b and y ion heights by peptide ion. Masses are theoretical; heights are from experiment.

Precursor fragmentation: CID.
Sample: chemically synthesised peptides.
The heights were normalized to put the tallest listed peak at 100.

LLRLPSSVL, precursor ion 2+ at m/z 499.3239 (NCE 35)
227.175 ... 1% "b2+"
231.170 ... 3% "y2+"
248.684 ... 1% "b4++"
318.202 ... 1% "y3+"
340.726 ... 1% "b6++"
383.277 ... 6% "b3+"
384.242 ... 3% "b7++"
386.240 ... 1% "y7++"
405.234 ... 1% "y4+"
433.777 ... 100% "b8++"
442.782 ... 1% "y8++"
593.413 ... 1% "b5+"
615.371 ... 3% "y6+"
680.445 ... 2% "b6+"
767.477 ... 8% "b7+"
771.472 ... 5% "y7+"
866.546 ... 11% "b8+"
884.556 ... 1% "y8+"

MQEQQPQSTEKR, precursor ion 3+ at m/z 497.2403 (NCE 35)
152.111 ... 1% "y2++"
175.119 ... 1% "y1+"
260.106 ... 12% "b2+"
267.156 ... 1% "y4++"
303.214 ... 5% "y2+"
310.672 ... 1% "y5++"
374.701 ... 1% "y6++"
389.149 ... 4% "b3+"
423.227 ... 13% "y7++"
432.257 ... 1% "y3+"
487.257 ... 8% "y8++"
517.208 ... 2% "b4+"
533.304 ... 2% "y4+"
551.286 ... 11% "y9++"
615.807 ... 100% "y10++"
620.336 ... 6% "y5+"
645.266 ... 5% "b5+"
658.301 ... 1% "b11++"
679.837 ... 32% "y11++"
742.319 ... 1% "b6+"
748.395 ... 1% "y6+"
845.448 ... 4% "y7+"
870.377 ... 1% "b7+"
957.409 ... 1% "b8+"
973.506 ... 1% "y8+"
1058.457 ... 1% "b9+"
1101.565 ... 1% "y9+"
1187.500 ... 1% "b10+"

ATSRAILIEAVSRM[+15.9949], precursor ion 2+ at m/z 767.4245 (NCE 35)
322.154 ... 2% "y2+"
357.219 ... 7% "b7++"
409.186 ... 18% "y3+"
411.213 ... 7% "y7++"
416.225 ... 10% "b4+"
478.282 ... 6% "b9++"
487.262 ... 30% "b5+"
508.255 ... 13% "y4+"
513.801 ... 10% "b10++"
524.297 ... 7% "y9++"
563.335 ... 5% "b11++"
579.292 ... 44% "y5+"
600.346 ... 100% "b6+"
606.851 ... 6% "b12++"
637.866 ... 37% "y11++"
681.382 ... 10% "y12++"
684.902 ... 94% "b13++"
708.334 ... 20% "y6+"
713.430 ... 58% "b7+"
821.419 ... 18% "y7+"
826.515 ... 22% "b8+"
934.503 ... 20% "y8+"
955.557 ... 77% "b9+"
1026.594 ... 10% "b10+"
1047.587 ... 13% "y9+"
1118.624 ... 21% "y10+"
1125.663 ... 27% "b11+"
1212.695 ... 5% "b12+"
1274.725 ... 1% "y11+"
1368.796 ... 14% "b13+"

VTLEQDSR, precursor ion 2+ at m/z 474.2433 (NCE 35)
175.119 ... 2% "y1+"
201.123 ... 30% "b2+"
253.122 ... 1% "y4++"
262.151 ... 35% "y2+"
314.207 ... 2% "b3+"
317.643 ... 1% "y5++"
374.185 ... 46% "y6++"
377.178 ... 11% "y3+"
424.709 ... 17% "y7++"
443.250 ... 13% "b4+"
505.237 ... 35% "y4+"
571.309 ... 4% "b5+"
634.279 ... 50% "y5+"
686.336 ... 21% "b6+"
747.363 ... 100% "y6+"
773.368 ... 1% "b7+"
848.411 ... 12% "y7+"

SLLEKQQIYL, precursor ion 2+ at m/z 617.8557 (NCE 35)
201.123 ... 4% "b2+"
286.176 ... 1% "b5++"
295.165 ... 59% "y2+"
314.207 ... 5% "b3+"
396.734 ... 1% "y6++"
408.249 ... 6% "y3+"
414.235 ... 1% "b7++"
443.250 ... 11% "b4+"
461.256 ... 1% "y7++"
470.777 ... 17% "b8++"
517.798 ... 35% "y8++"
536.308 ... 5% "y4+"
552.308 ... 96% "b9++"
571.345 ... 4% "b5+"
574.340 ... 2% "y9++"
664.366 ... 4% "y5+"
699.404 ... 5% "b6+"
792.461 ... 11% "y6+"
827.462 ... 13% "b7+"
921.504 ... 13% "y7+"
940.546 ... 100% "b8+"
1034.588 ... 9% "y8+"
1103.609 ... 3% "b9+"

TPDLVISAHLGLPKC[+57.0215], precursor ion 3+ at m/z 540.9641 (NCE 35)
179.048 ... 10% "y1+"
199.108 ... 7% "b2+"
259.144 ... 1% "y4++"
307.143 ... 2% "y2+"
314.135 ... 11% "b3+"
344.197 ... 2% "y6++"
404.196 ... 32% "y3+"
412.726 ... 9% "y7++"
427.219 ... 17% "b4+"
448.245 ... 5% "y8++"
467.753 ... 38% "b9++"
491.761 ... 25% "y9++"
517.280 ... 8% "y4+"
524.295 ... 31% "b10++"
526.287 ... 27% "b5+"
548.303 ... 17% "y10++"
552.806 ... 7% "b11++"
574.302 ... 42% "y5+"
597.837 ... 79% "y11++"
609.348 ... 9% "b12++"
639.371 ... 6% "b6+"
654.379 ... 38% "y12++"
657.874 ... 2% "b13++"
687.386 ... 22% "y6+"
711.892 ... 100% "y13++"
721.922 ... 16% "b14++"
726.403 ... 2% "b7+"
760.419 ... 20% "y14++"
797.440 ... 3% "b8+"
824.445 ... 3% "y7+"
895.482 ... 1% "y8+"
934.499 ... 6% "b9+"
982.514 ... 3% "y9+"
1047.583 ... 1% "b10+"
1095.598 ... 1% "y10+"
1104.605 ... 1% "b11+"
1194.666 ... 1% "y11+"
1217.689 ... 9% "b12+"

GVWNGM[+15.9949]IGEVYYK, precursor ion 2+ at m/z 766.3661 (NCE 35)
310.176 ... 9% "y2+"
343.176 ... 3% "b3+"
436.232 ... 1% "y7++"
457.219 ... 4% "b4+"
473.239 ... 34% "y3+"
514.241 ... 2% "b5+"
538.260 ... 1% "y9++"
572.308 ... 18% "y4+"
595.282 ... 1% "y10++"
661.276 ... 3% "b6+"
688.321 ... 100% "y11++"
701.350 ... 8% "y5+"
737.855 ... 1% "y12++"
758.372 ... 36% "y6+"
774.360 ... 2% "b7+"
831.382 ... 2% "b8+"
871.456 ... 18% "y7+"
960.424 ... 9% "b9+"
1018.491 ... 7% "y8+"
1059.493 ... 20% "b10+"
1075.513 ... 25% "y9+"
1189.556 ... 21% "y10+"
1222.556 ... 11% "b11+"
1375.635 ... 2% "y11+"
1385.620 ... 10% "b12+"

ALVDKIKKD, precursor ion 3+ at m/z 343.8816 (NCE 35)
134.045 ... 1% "y1+"
185.128 ... 9% "b2+"
195.621 ... 1% "y3++"
252.163 ... 1% "y4++"
262.140 ... 1% "y2+"
264.163 ... 1% "b5++"
284.197 ... 1% "b3+"
316.211 ... 4% "y5++"
373.724 ... 5% "y6++"
390.235 ... 1% "y3+"
399.224 ... 1% "b4+"
423.258 ... 100% "y7++"
448.800 ... 1% "b8++"
479.800 ... 7% "y8++"
503.319 ... 1% "y4+"
527.319 ... 1% "b5+"
631.414 ... 1% "y5+"
640.403 ... 1% "b6+"
746.441 ... 1% "y6+"
768.498 ... 1% "b7+"

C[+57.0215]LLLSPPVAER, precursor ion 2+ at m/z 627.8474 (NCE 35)
175.119 ... 1% "y1+"
274.122 ... 15% "b2+"
286.164 ... 1% "y5++"
304.162 ... 1% "y2+"
334.690 ... 1% "y6++"
375.199 ... 4% "y3+"
387.206 ... 61% "b3+"
434.748 ... 1% "y8++"
474.267 ... 5% "y4+"
491.290 ... 1% "y9++"
500.290 ... 38% "b4+"
547.832 ... 1% "y10++"
571.320 ... 8% "y5+"
587.322 ... 45% "b5+"
668.373 ... 93% "y6+"
684.375 ... 1% "b6+"
755.405 ... 100% "y7+"
781.428 ... 1% "b7+"
868.489 ... 52% "y8+"
880.496 ... 3% "b8+"
951.533 ... 1% "b9+"
981.573 ... 32% "y9+"
1080.576 ... 2% "b10+"
1094.657 ... 1% "y10+"